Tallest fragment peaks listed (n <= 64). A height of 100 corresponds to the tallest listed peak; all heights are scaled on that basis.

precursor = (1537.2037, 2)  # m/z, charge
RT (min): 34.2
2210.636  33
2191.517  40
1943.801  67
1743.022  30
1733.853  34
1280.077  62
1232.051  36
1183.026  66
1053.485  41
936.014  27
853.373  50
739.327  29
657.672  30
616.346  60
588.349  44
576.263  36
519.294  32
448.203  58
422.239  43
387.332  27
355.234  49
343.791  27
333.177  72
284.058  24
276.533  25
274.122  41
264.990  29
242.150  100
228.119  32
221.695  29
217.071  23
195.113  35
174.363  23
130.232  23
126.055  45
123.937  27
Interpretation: IQLC[Carbamidomethyl]PPPPQVPNAC[Carbamidomethyl]DMTTTVNYQDGEK, probability 90%
Modified residues: carbamidomethylation on C4 and carbamidomethylation on C14; Calculated mass: 3072.3991 Da; Error: -2.0 ppm; Intensity explained: 58%; Bond coverage: 11 of 26; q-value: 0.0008; Neutral mass: 3072.393 Da; Stretches of unproven order: I1-Q2, P7-V10, P11-T18, T19-V20, G25-K27
Fragment matches: 195.113 int(PP), 242.150 b2, 274.122 int(LC[Carbamidomethyl]), 333.177 y3, 355.234 b3, 422.239 int(PPQV), 448.203 y4, 519.294 int(PPPQV), 576.263 y5, 616.346 int(PPPPQV), 739.327 y6, 853.373 y7, 1053.485 y9, 1183.026 y21^2, 1280.077 y23^2, 1943.801 y17

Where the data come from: The protein sample was treated with trypsin for digestion. Instrument of acquisition: Q Exactive.